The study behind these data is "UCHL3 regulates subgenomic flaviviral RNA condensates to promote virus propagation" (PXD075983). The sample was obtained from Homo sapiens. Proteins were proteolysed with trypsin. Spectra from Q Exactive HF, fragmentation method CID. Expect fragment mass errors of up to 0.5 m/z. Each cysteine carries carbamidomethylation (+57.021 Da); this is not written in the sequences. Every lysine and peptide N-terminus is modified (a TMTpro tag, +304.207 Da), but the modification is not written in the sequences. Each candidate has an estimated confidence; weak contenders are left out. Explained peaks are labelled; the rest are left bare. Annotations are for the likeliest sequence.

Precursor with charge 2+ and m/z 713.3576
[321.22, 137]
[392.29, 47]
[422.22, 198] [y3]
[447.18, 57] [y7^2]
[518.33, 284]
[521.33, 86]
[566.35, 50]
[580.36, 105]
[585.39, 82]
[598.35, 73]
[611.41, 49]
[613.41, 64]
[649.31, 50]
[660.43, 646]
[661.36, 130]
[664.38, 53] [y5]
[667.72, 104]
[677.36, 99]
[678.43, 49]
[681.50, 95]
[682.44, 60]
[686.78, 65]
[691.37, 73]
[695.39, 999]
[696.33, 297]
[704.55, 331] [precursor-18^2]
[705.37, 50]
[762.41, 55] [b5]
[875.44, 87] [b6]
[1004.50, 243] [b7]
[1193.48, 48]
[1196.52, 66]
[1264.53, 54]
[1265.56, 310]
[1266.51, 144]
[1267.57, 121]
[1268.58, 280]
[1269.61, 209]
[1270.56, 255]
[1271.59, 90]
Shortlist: {"GGNQTLESCR": "90%"}
Error: +0.3 ppm
Cleavages seen: 4 of 9
Organism: Homo sapiens